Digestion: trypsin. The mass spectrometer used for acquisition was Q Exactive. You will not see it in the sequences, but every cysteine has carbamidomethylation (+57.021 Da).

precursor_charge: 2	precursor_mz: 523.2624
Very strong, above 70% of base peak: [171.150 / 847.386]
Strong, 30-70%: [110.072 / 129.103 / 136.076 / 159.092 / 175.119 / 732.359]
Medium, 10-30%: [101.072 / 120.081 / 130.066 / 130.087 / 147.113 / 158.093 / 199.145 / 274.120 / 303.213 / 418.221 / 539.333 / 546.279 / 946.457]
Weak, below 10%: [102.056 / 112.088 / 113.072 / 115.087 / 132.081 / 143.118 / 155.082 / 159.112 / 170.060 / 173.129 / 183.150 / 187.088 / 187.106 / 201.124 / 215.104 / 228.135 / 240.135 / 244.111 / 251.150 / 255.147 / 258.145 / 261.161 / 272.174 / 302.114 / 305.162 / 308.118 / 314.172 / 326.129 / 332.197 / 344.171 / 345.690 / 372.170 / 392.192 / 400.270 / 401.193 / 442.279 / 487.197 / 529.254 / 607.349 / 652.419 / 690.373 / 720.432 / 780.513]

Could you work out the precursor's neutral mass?
Mass (neutral) 1044.510 Da, computed as (m/z − 1.00728) × 2.

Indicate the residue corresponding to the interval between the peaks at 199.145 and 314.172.
Gap: 115.027 | Match: aspartate (D) | Residue mass: 115.027

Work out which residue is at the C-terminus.
R = arginine.

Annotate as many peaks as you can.
y1 175.12; y3 418.22; y4 546.28; y5 732.36; y6 847.39; y7 946.46; b2 199.15; b3 314.17; y1-NH3 158.09; y2-NH3 344.17; y3-NH3 401.19; y4-NH3 529.25; a2 171.15; int. VD 215.10; int. GW 244.11; int. DW-CO 274.12; int. DW 302.11; int. WQG 372.17; int. DWQG 487.20; imm(Q) 101.07; imm(R-NH3) 112.09; imm(W) 159.09

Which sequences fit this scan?
VVDWQGWR
Confidence: confident